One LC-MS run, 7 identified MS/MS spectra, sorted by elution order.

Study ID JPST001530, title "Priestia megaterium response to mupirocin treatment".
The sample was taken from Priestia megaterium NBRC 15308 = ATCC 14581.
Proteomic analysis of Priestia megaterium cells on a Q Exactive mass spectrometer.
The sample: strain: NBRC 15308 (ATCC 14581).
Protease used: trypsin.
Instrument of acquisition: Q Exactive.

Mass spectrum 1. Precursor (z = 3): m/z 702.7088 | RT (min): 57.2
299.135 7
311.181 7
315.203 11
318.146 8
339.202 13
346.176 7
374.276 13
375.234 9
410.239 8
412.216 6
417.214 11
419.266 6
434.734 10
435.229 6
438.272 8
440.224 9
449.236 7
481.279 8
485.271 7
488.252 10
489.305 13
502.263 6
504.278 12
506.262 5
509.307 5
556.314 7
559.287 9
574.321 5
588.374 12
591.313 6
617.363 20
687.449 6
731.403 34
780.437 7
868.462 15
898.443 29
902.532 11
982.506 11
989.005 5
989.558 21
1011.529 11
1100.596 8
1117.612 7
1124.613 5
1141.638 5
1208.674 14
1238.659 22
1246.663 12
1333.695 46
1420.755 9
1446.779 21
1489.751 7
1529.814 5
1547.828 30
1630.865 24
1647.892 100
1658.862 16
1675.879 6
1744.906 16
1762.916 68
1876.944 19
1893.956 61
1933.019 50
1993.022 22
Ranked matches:
1. IVMDARPDILNHNIETVR (0.99)
Chemical formula: C90H152N28O28S
Calculated mass: 2105.1052 Da
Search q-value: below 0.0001
Neutral mass: 2105.105 Da
Marked peaks: 375.234 -> y_3, 434.734 -> y_7(2+), 440.224 -> int(DARP), 504.278 -> y_4, 617.363 -> y_5, 731.403 -> y_6, 868.462 -> y_7, 898.443 -> b_8, 982.506 -> y_8, 1011.529 -> b_9, 1124.613 -> b_10, 1208.674 -> y_10, 1238.659 -> b_11, 1420.755 -> y_12, 1489.751 -> b_13, 1630.865 -> y_14-NH3, 1647.892 -> y_14, 1744.906 -> y_15-H2O, 1762.916 -> y_15, 1876.944 -> y_16-NH3, 1893.956 -> y_16, 1993.022 -> y_17

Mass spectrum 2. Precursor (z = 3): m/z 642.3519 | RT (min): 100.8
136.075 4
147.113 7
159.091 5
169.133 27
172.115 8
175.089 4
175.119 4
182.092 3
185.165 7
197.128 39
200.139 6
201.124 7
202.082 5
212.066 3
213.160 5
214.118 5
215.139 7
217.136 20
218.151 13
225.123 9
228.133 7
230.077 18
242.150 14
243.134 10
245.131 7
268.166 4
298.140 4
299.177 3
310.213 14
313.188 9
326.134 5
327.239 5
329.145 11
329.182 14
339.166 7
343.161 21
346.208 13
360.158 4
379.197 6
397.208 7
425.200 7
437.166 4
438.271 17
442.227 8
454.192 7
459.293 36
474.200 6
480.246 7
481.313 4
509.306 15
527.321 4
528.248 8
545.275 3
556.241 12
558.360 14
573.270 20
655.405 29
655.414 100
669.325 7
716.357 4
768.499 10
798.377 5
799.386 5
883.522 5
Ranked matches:
1. MLDNVIELNDLPVLQAK (0.99)
Chemical formula: C85H145N21O27S
Calculated mass: 1924.0339 Da
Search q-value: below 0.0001
Neutral mass: 1924.034 Da
Marked peaks: 147.113 -> y_1, 169.133 -> int(PV-CO), 185.165 -> int(VI-CO), 197.128 -> int(PV), 200.139 -> y_2-H2O, 201.124 -> y_2-NH3, 202.082 -> int(DN-CO), 213.160 -> int(VI), 214.118 -> int(NV), 215.139 -> int(IE-CO), 217.136 -> a_2, 218.151 -> y_2, 225.123 -> int(IE-H2O), 228.133 -> int(LN), 230.077 -> int(DN), 242.150 -> int(LQ), 243.134 -> int(IE), 245.131 -> b_2, 310.213 -> int(LPV), 313.188 -> int(LQA), 329.145 -> int(DNV), 329.182 -> y_3-NH3, 343.161 -> int(LDN), 346.208 -> y_3, 360.158 -> b_3, 438.271 -> int(PVLQ), 442.227 -> int(LDNV), 459.293 -> y_4, 474.200 -> b_4, 509.306 -> int(PVLQA), 545.275 -> a_5, 556.241 -> b_5-NH3, 558.360 -> y_5, 573.270 -> b_5, 655.414 -> y_6, 669.325 -> b_6-NH3, 768.499 -> y_7, 798.377 -> b_7-NH3, 883.522 -> y_8

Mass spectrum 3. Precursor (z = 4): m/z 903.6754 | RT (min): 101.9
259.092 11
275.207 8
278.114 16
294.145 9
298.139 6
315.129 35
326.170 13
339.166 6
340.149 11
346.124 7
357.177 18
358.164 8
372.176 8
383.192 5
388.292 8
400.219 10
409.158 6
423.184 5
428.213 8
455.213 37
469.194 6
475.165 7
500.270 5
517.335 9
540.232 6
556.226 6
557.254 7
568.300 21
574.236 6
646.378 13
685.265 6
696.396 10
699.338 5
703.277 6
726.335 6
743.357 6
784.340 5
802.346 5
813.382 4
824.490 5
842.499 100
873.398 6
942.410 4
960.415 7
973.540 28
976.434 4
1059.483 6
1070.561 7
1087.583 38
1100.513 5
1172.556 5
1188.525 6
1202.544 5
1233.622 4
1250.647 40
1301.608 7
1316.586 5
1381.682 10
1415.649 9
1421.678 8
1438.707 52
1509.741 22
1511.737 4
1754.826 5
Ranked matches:
1. AENLEVSEEEVEKELENMAGMYNMPVEEIKK (0.99)
Chemical formula: C153H247N37O57S3
Calculated mass: 3610.6729 Da
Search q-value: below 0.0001
Neutral mass: 3610.672 Da
Marked peaks: 259.092 -> int(EE), 275.207 -> y_2, 278.114 -> int(YN), 315.129 -> b_3, 326.170 -> int(PVE), 339.166 -> int(ENL-H2O), 346.124 -> int(SEE), 357.177 -> int(ENL), 372.176 -> int(ELE), 388.292 -> y_3, 400.219 -> a_4, 428.213 -> b_4, 455.213 -> int(PVEE), 475.165 -> int(SEEE), 500.270 -> int(EKEL), 517.335 -> y_4, 540.232 -> b_5-NH3, 557.254 -> b_5, 568.300 -> int(PVEEI), 646.378 -> y_5, 696.396 -> int(PVEEIK), 726.335 -> b_7-NH3, 743.357 -> b_7, 824.490 -> y_7-H2O, 842.499 -> y_7, 973.540 -> y_8, 1070.561 -> y_9-NH3, 1087.583 -> y_9, 1233.622 -> y_10-NH3, 1250.647 -> y_10, 1381.682 -> y_11, 1421.678 -> y_12-NH3, 1438.707 -> y_12, 1509.741 -> y_13, 1754.826 -> y_15

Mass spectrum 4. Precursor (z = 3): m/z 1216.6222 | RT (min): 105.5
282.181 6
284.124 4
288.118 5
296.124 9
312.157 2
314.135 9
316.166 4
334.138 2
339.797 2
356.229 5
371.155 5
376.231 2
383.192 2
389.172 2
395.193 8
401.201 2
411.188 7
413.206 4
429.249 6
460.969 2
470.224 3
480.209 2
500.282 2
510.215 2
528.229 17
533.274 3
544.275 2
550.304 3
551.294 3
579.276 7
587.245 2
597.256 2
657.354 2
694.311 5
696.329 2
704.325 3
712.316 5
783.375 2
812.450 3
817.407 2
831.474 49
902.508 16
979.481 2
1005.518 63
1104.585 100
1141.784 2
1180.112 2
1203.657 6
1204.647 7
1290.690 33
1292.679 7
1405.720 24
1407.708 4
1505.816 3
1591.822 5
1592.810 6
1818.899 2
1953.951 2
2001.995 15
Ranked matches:
1. VLSEATSFVEEVKGAVPSPESVDSVVCAPALFLDR (0.90)
Chemical formula: C162H259N39O54S
Calculated mass: 3646.8440 Da
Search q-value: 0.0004
Neutral mass: 3646.845 Da
Marked peaks: 282.181 -> b_3-H2O, 288.118 -> int(SEA), 296.124 -> int(SPE-H2O), 314.135 -> int(SPE), 356.229 -> int(VKGA), 401.201 -> int(LSEA), 411.188 -> int(PSPE), 413.206 -> int(PESV), 429.249 -> int(PALF), 528.229 -> int(PESVD), 533.274 -> y_4-NH3, 550.304 -> y_4, 817.407 -> b_8-H2O, 831.474 -> y_7, 902.508 -> y_8, 1005.518 -> y_9, 1104.585 -> y_10, 1203.657 -> y_11, 1290.690 -> y_12, 1405.720 -> y_13, 1591.822 -> y_15, 2001.995 -> y_19

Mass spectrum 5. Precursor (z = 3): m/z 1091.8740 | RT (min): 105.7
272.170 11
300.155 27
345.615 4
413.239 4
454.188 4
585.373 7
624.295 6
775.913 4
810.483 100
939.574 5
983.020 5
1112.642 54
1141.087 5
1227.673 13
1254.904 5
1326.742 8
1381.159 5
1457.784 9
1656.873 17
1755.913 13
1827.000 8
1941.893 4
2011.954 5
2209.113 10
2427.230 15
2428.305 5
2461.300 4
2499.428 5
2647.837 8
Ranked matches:
1. AEVITDSMFAACAHAVAQMVDSSKPGASLLPR (0.90)
Chemical formula: C140H229N39O45S3
Calculated mass: 3272.5992 Da
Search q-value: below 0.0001
Neutral mass: 3272.600 Da
Marked peaks: 272.170 -> y_2, 300.155 -> b_3, 413.239 -> b_4, 585.373 -> y_5, 810.483 -> y_8, 1112.642 -> y_11, 1227.673 -> y_12, 1326.742 -> y_13, 1457.784 -> y_14, 1656.873 -> y_16, 1827.000 -> y_18, 2209.113 -> y_22, 2427.230 -> y_24

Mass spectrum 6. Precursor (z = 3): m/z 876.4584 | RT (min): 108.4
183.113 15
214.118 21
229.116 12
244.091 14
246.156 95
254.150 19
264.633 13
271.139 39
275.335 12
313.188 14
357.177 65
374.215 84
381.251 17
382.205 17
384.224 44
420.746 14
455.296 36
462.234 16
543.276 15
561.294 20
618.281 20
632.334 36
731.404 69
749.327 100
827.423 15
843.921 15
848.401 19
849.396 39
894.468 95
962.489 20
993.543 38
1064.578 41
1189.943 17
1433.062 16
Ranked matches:
1. LDQILEGKLDEIIDALVMEDQAR (0.90)
Chemical formula: C113H191N29O40S
Calculated mass: 2626.3524 Da
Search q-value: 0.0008
Neutral mass: 2626.353 Da
Marked peaks: 229.116 -> b_2, 246.156 -> y_2, 357.177 -> b_3, 374.215 -> y_3, 618.281 -> y_5, 749.327 -> y_6, 848.401 -> y_7, 993.543 -> b_9-NH3

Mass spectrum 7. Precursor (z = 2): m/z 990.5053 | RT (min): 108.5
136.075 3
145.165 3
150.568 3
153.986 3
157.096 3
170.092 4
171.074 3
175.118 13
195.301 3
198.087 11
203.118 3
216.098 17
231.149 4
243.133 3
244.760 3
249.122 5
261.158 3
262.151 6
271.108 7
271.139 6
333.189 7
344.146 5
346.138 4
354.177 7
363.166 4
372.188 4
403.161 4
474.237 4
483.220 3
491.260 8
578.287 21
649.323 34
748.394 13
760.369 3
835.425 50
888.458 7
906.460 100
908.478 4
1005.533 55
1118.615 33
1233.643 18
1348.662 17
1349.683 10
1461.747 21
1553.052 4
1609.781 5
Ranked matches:
1. GVNTFLDDLVASVASSAASR (0.99)
Chemical formula: C84H138N24O31
Calculated mass: 1978.9960 Da
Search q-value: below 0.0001
Neutral mass: 1978.996 Da
Marked peaks: 157.096 -> b_2, 175.118 -> y_1, 198.087 -> int(NT-H2O), 216.098 -> int(NT), 249.122 -> int(TF), 261.158 -> int(FL), 262.151 -> y_2, 271.139 -> b_3, 333.189 -> y_3, 344.146 -> int(LDD), 354.177 -> b_4-H2O, 363.166 -> int(NTF), 372.188 -> b_4, 474.237 -> y_5-NH3, 491.260 -> y_5, 578.287 -> y_6, 649.323 -> y_7, 748.394 -> y_8, 835.425 -> y_9, 888.458 -> y_10-H2O, 906.460 -> y_10, 1005.533 -> y_11, 1118.615 -> y_12, 1233.643 -> y_13, 1348.662 -> y_14, 1461.747 -> y_15